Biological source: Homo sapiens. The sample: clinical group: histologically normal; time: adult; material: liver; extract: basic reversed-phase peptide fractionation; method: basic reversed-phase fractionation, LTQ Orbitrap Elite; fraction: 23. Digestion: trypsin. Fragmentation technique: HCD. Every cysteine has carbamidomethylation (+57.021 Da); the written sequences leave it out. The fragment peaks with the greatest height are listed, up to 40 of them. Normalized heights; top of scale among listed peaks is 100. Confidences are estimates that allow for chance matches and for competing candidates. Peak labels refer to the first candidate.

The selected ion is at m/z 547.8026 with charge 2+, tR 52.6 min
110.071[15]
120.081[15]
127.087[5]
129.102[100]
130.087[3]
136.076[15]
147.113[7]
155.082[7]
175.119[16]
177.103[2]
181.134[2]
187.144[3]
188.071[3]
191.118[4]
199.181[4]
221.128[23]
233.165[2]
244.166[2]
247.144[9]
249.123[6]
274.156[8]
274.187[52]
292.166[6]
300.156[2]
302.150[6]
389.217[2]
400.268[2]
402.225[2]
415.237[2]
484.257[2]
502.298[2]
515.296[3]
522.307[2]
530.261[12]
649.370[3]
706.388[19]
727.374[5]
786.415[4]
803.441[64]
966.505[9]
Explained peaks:
803.441	y7
274.187	y2
706.388	b6
175.119	y1
136.076	immonium Y
120.081	immonium F
530.261	int. PGFLD
966.505	y8
274.156	b2-18
155.082	int. PG
292.166	b2
302.150	int. PGF
127.087	int. PG-28
786.415	y7-17
649.370	y5
502.298	y4
389.217	b3
402.225	y7^2+
415.237	int. PGFL
Call: KYPGFLDVR
ID confidence: 99%
Formula: C52H79N13O13; Intensity explained: 55%; Backbone bonds with an ion: 8 of 8; Source protein: Arylacetamide deacetylase (AADAC, P22760); Protein positions: 310-318; Protein's organism: Homo sapiens; Stretches of unproven order: none